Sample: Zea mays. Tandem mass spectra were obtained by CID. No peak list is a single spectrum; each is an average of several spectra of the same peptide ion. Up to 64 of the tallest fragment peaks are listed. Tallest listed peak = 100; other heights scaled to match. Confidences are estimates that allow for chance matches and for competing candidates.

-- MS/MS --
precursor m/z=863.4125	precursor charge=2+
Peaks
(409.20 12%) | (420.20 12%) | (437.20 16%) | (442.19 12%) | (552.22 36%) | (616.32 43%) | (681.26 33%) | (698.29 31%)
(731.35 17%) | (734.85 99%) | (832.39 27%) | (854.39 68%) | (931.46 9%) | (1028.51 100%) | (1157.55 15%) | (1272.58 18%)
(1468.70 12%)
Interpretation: QEPVDEPVTDPVSGEK
Confidence in the match: 99%
Mods: none
Intensity explained: 96%
Order not fixed by the main ion series: Q1-E2, P3-V4, P11-V12, S13-K16
Peak assignments: 420.20 is y4 | 437.20 is b4-NH3 | 552.22 is b5-NH3 | 616.32 is y6 | 681.26 is b6-NH3 | 698.29 is b6 | 731.35 is y7 | 734.85 is y14 2+ | 832.39 is y8 | 854.39 is prec-H2O 2+ | 931.46 is y9 | 1028.51 is y10 | 1157.55 is y11 | 1272.58 is y12 | 1468.70 is y14